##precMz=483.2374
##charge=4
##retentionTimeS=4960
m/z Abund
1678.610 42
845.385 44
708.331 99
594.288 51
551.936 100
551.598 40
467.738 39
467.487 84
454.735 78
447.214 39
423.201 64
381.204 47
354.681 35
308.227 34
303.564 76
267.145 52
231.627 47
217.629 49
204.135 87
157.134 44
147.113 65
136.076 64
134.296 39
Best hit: M(+15.99)IQHALDFIHNFNEGK
Conf.: 90%
Mods: oxidation on M1; Formula: C86H128N24O25S; Precursor mass error: +0.1 ppm; Bond coverage: 6 of 15; Protein's organism: Bos taurus; Residues the ladder does not order: M1-I9, N13-E14
Interpreted peaks:
147.113: y1
204.135: y2
423.201: y7++
447.214: y4
594.288: y5
708.331: y6
845.385: y7

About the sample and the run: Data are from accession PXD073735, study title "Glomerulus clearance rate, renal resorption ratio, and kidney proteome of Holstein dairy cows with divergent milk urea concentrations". The sample analysed here came from Bos taurus. The sample: strain: German Holstein; material: kidney cortex and medulla; medium: total mixed ration, 15% crude protein. Protein digestion was performed with trypsin. Mass spectrometer: Q Exactive HF.